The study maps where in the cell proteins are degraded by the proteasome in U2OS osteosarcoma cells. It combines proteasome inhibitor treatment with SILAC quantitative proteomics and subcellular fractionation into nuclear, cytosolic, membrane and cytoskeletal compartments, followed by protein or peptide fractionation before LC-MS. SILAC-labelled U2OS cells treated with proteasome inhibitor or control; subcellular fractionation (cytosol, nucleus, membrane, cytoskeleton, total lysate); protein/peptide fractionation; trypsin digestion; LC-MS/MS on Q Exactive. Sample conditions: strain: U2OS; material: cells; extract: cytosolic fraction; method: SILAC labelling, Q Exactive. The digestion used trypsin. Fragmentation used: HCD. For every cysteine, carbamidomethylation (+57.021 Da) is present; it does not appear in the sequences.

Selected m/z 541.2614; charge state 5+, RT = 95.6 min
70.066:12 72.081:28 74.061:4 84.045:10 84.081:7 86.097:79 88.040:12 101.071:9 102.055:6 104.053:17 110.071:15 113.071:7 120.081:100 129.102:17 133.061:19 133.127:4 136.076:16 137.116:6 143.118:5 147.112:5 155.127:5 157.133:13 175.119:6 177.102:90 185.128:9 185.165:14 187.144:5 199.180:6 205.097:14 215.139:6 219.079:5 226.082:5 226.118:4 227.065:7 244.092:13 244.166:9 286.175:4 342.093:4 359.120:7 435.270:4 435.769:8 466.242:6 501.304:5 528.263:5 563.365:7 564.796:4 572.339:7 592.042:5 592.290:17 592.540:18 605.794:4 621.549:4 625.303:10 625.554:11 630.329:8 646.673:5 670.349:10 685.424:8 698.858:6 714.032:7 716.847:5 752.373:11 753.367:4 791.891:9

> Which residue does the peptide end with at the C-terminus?
Arginine, written R.

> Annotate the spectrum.
175.119 -> y1 +R | 435.270 -> y3 +FI | 563.365 -> y4 +K | 435.769 -> y7(2+) +HGI | 630.329 -> y10(2+) +MEE | 698.858 -> y11(2+) +H | 466.242 -> y11(3+) | 791.891 -> y13(2+) +GE | 528.263 -> y13(3+) | 646.673 -> y16(3+) +NKI | 670.349 -> y17(3+) +A | 714.032 -> y18(3+) +M | 752.373 -> y19(3+) +D | 205.097 -> b2 +GF | 177.102 -> a2 | 244.092 -> internal DQ | 359.120 -> internal DQD | 84.045 -> imm E-H2O | 84.081 -> imm K-NH3 | 86.097 -> imm L/I | 88.040 -> imm D | 101.071 -> imm Q | 102.055 -> imm E | 104.053 -> imm M | 110.071 -> imm H | 120.081 -> imm F

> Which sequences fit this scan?
* GFDQDMANKIGEHMEEHGIKFIR (near certain)

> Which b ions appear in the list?
b2.

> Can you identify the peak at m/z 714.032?
The peak at m/z 714.032 is assigned to y18(3+), which represents the last 18 residues (MANKIGEHMEEHGIKFIR), charge 3+.